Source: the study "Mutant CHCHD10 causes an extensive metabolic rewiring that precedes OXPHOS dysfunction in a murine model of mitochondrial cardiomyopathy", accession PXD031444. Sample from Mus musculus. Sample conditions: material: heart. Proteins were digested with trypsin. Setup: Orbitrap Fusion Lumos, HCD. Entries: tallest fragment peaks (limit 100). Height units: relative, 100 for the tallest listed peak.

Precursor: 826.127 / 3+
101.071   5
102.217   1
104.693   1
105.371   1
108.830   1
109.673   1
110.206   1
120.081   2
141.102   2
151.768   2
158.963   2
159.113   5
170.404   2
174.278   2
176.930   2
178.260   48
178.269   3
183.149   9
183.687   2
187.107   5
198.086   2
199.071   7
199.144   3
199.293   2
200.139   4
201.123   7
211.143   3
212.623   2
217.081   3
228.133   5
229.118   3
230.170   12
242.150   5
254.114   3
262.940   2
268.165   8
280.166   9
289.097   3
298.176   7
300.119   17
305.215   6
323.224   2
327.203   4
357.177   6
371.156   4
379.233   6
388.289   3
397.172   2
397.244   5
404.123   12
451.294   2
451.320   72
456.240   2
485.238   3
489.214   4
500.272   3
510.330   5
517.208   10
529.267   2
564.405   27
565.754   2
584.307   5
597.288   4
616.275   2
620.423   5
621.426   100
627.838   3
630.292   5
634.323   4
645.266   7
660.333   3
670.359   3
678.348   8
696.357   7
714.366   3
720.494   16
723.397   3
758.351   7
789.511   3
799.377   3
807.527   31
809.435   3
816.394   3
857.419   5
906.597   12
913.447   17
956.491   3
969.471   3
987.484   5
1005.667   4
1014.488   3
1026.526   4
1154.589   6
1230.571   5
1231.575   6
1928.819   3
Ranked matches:
1. DTTPLSVLC(+57.02)GADIQVVSVGIK(+304.21) - 99%
Mods: carbamidomethylation on C9 and a TMTpro tag on K21 | Organism: Mus musculus | Observed mass: 2475.359 Da | Residues whose order the peaks leave open: D1-T2, T3-V7, L8-C9, G10-D12, I13-Q14
Interpreted peaks: y(1) = 451.32, y(2) = 564.41, y(3) = 621.43, y(4) = 720.49, y(5) = 807.53, y(6) = 906.60, y(7) = 1005.67, b(2) = 217.08, b(7) = 714.37, b(9) = 987.48, b(12) = 1230.57, y(5)-H2O = 789.51, b(2)-H2O = 199.07, b(3)-H2O = 300.12, b(4)-H2O = 397.17, b(6)-H2O = 597.29, b(7)-H2O = 696.36, b(8)-H2O = 809.44, b(9)-H2O = 969.47, int. SV-CO = 159.11, int. PL-CO = 183.15, int. SV = 187.11, int. VV = 199.14, int. QV-CO = 200.14, int. LS = 201.12, int. PL = 211.14, int. QV = 228.13, int. DI = 229.12, int. IQ = 242.15, int. PLS-H2O = 280.17, int. C(+57.02)GA = 289.10, int. PLS = 298.18, int. QVV = 327.20, int. DIQ = 357.18, int. PLSV = 397.24, int. C(+57.02)GAD = 404.12, int. PLSVL = 510.33, int. PLSVLC(+57.02) = 670.36, immonium Q = 101.07, cleaved tag = 305.22, b(12)+i = 1231.58